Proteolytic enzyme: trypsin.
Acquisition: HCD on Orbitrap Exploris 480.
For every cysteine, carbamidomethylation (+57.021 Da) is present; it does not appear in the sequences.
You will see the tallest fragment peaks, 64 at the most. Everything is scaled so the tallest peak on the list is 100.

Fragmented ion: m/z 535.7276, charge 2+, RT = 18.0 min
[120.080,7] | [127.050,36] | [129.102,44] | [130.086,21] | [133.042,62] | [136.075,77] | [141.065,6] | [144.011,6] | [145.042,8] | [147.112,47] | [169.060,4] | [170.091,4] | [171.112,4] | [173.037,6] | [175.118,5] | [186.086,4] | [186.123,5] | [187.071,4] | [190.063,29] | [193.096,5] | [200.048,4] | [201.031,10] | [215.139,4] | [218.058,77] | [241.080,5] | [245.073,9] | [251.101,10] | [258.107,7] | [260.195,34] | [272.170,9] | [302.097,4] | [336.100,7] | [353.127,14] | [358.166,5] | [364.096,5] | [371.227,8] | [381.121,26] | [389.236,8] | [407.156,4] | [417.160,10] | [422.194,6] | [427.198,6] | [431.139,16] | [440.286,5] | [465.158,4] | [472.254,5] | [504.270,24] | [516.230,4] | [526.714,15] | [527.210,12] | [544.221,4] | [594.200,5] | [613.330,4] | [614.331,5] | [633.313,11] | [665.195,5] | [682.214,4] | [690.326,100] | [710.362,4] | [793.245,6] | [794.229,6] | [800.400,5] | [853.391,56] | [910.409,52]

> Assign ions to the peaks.
y(1)-H2O+ (129.102), y(1)-NH3+ (130.086), a(1)+ (133.042), immonium Y (136.075), y(1)+ (147.112), int(GE-H2O) (169.060), int(GE) (187.071), a(2)+ (190.063), b(2)-H2O+ (200.048), b(2)+ (218.058), int(ED) (245.073), y(2)+ (260.195), int(GED) (302.097), a(3)+ (353.127), y(3)-H2O+ (371.227), b(3)+ (381.121), y(3)+ (389.236), int(GYGE) (407.156), y(7)++ (427.198), int(GEDE) (431.139), int(YGED) (465.158), precursor-H2O++ (526.714), precursor-NH3++ (527.210), y(5)+ (633.313), b(6)+ (682.214), y(6)+ (690.326), b(7)-H2O+ (793.245), y(7)+ (853.391), y(8)+ (910.409)

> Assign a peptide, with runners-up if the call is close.
CGYGEDEIK
Confidence: near certain

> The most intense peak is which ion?
The peak at m/z 690.326 is y(6)+: the last 6 residues (GEDEIK), charge 1+.